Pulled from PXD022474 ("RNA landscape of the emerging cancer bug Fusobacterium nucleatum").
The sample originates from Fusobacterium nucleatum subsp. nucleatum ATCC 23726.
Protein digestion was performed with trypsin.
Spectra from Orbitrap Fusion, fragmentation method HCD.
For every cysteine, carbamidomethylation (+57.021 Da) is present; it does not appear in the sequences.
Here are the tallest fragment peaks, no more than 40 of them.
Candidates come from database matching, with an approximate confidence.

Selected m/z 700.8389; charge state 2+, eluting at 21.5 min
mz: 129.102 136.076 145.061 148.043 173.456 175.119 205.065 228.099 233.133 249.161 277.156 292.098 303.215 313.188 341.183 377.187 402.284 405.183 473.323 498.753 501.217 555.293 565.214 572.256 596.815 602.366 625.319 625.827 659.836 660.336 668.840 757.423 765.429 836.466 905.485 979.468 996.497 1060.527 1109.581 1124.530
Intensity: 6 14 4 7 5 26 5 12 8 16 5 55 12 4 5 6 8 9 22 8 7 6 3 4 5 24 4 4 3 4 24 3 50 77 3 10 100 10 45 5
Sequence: SGM(ox)LCAYEAVKR
Reliability: 99%
Modified residues: oxidation on M3; Monoisotopic mass: 1399.6588 Da; Backbone bonds with an ion: 10 of 11; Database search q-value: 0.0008; Protein's organism: Fusobacterium nucleatum; Observed mass: 1399.663 Da; Stretches of unproven order: S1-G2
Fragment ions:
175.119: y1
303.215: y2
402.284: y3
473.323: y4
602.366: y5
765.429: y6
836.466: y7
996.497: y8
498.753: y8++
1109.581: y9
555.293: y9++
145.061: b2
292.098: b3
405.183: b4
565.214: b5
979.468: y8-NH3
228.099: b3-CH4SO
341.183: b4-CH4SO
501.217: b5-CH4SO
572.256: b6-CH4SO
377.187: a4
668.840: prec-CH4SO++
205.065: internal GM(ox)
136.076: imm(Y)